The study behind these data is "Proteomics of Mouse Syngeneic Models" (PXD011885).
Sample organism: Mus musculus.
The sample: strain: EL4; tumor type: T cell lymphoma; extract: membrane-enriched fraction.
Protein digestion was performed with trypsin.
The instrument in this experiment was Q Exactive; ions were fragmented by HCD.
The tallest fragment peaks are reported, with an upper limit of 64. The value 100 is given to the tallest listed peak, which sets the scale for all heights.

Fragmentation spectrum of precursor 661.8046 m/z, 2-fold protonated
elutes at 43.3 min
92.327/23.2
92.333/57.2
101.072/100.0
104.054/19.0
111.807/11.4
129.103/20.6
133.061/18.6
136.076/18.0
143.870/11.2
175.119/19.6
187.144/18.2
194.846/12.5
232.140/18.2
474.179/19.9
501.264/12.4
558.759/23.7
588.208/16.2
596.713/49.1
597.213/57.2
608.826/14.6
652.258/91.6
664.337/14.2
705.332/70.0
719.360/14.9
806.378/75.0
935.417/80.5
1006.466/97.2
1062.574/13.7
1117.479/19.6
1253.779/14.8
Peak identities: 175.119 y1; 232.140 y2; 705.332 y6; 806.378 y7; 935.417 y8; 1006.466 y9; 1117.479 y10-NH3; 558.759 y10-H2O^2+; 101.072 imm. Q
Assignment: TSQAETGTWEGR
How sure: confident
Also possible: -
Molecular formula: C54H83N17O22; Matched intensity: 49%; Neutral mass: 1321.595 Da; Order not shown by the fragments: T1-Q3, G7-E10